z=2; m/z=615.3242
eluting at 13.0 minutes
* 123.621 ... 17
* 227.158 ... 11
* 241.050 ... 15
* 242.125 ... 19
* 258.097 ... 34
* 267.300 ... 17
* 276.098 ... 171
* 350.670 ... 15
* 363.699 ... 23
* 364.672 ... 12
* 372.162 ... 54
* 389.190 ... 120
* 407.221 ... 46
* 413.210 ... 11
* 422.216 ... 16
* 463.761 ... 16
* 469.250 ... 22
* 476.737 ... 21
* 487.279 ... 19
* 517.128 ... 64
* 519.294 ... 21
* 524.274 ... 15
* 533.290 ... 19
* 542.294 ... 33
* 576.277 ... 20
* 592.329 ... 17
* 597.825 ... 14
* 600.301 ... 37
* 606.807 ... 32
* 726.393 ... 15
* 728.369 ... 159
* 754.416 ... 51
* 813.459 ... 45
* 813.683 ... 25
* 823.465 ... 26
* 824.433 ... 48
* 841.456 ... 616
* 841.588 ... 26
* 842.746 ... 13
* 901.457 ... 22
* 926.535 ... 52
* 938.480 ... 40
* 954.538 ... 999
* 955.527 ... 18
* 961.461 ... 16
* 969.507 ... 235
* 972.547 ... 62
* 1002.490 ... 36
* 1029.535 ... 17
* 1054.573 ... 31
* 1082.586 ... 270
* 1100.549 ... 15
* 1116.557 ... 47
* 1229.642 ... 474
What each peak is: 469.250 (b8-NH3^2), 533.290 (b9-NH3^2), 600.301 (b5), 606.807 (prec-NH3^2), 728.369 (b6), 813.459 (a7), 824.433 (b7-NH3), 841.456 (b7), 901.457 (y7), 926.535 (a8), 954.538 (b8), 1029.535 (y8), 1082.586 (b9), 1116.557 (y9), 1229.642 (prec)
Rank 1: ISQRDQLIQE
P(correct): 0.99
Alternative assignments: none
PTMs: none
Chemical formula: C51H88N16O19
Calculated mass: 1228.6412 Da
Mass error: -5.9 ppm
Intensity explained: 67%
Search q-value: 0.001
Protein's organism: Caenorhabditis elegans

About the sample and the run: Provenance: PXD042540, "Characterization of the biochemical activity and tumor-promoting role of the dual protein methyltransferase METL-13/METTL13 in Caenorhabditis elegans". This sample is of Caenorhabditis elegans origin. The proteins underwent Glu-C digestion.